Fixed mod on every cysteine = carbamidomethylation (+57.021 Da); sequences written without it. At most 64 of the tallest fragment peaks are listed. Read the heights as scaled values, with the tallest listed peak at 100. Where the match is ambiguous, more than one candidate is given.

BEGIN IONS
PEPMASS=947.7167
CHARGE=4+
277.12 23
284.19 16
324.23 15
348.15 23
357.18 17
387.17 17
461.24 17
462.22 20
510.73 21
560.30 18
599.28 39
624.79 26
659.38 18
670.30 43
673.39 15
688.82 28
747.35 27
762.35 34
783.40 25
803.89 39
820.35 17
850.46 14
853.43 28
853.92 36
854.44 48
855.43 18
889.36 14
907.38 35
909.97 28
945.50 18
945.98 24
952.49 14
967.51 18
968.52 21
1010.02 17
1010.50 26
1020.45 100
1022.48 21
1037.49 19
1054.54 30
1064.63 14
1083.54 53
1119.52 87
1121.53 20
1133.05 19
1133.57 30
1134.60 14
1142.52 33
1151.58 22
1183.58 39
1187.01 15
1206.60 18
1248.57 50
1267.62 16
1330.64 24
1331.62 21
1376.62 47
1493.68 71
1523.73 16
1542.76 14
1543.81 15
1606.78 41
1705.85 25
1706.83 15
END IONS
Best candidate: EFREEESLVEQFVFEALVIYM(+15.99)ESLALAHADEK (confidence 99%)
Elemental formula: C171H259N39O56S
Bond coverage: 24 of 31
Protein: DNA-dependent protein kinase catalytic subunit (PRKDC, P78527)
Taxon: Homo sapiens
Neutral mass: 3786.838 Da
Assigned peaks:
277.12 → b2
284.19 → internal ALV
348.15 → internal FEA
357.18 → internal VEQ
461.24 → internal FEAL
462.22 → y4
510.73 → b8(2+)
599.28 → y5
624.79 → b10(2+)
670.30 → y6
688.82 → b11(2+)
747.35 → y13(2+)
762.35 → b12(2+)
783.40 → y7
803.89 → y14(2+)
820.35 → b6
853.43 → y15(2+)
853.92 → y15(2+) iso1
854.44 → y8
889.36 → b7-H2O
907.38 → b7
909.97 → y16(2+)
945.50 → y17(2+)
967.51 → y9
968.52 → y9 iso1
1010.02 → y18(2+)
1010.50 → y18(2+) iso1
1020.45 → b8
1054.54 → y10
1083.54 → y19(2+)
1119.52 → b9
1133.05 → y20(2+)
1133.57 → y20(2+) iso1
1183.58 → y11
1206.60 → y21(2+)
1248.57 → b10
1330.64 → y12
1376.62 → b11
1493.68 → y13
1523.73 → b12
1542.76 → y14-CH4SO
1606.78 → y14
1705.85 → y15
1706.83 → y15 iso1

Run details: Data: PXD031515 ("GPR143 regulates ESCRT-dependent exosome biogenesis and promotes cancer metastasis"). Organism(s): Homo sapiens. Mass spectrometer used: Q Exactive.